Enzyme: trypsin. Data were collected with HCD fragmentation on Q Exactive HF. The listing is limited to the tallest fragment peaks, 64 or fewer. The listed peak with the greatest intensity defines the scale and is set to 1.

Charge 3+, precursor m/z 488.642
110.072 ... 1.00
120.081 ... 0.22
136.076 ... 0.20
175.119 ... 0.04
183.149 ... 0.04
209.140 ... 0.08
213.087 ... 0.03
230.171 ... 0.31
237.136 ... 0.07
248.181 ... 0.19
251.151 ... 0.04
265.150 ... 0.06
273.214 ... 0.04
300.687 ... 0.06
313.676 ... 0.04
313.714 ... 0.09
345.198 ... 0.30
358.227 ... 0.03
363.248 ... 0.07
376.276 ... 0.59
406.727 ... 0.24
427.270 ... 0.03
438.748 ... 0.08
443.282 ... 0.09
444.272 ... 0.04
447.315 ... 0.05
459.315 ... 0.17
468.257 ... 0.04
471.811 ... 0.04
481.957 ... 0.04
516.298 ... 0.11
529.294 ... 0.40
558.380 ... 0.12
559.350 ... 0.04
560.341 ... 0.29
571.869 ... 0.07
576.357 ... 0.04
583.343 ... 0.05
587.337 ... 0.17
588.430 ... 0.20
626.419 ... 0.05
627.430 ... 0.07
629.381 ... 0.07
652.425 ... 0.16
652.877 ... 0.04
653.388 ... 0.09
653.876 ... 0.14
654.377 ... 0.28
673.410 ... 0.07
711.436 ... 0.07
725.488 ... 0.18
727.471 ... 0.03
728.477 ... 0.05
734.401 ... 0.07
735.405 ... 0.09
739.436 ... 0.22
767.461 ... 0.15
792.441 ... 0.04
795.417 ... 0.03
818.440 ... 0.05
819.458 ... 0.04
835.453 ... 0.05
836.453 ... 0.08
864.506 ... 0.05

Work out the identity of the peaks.
110.072,imm H
230.171,tag ion
358.227,b1
363.248,y4 2+
376.276,y1
438.748,b6 2+
529.294,b3
588.430,y3
711.436,a5
725.488,y4
739.436,b5

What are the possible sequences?
(tmt)-QGNPIHVLK(tmt)
Chance of being right: 99%
Close rivals: none close
Likely co-fragmented peptide: (tmt)-SAQAFTHLK(tmt)/3 at m/z 487.63, with b3 516.298, b4 587.337, y3 626.419, y4 727.471, b5 734.401, b6 835.453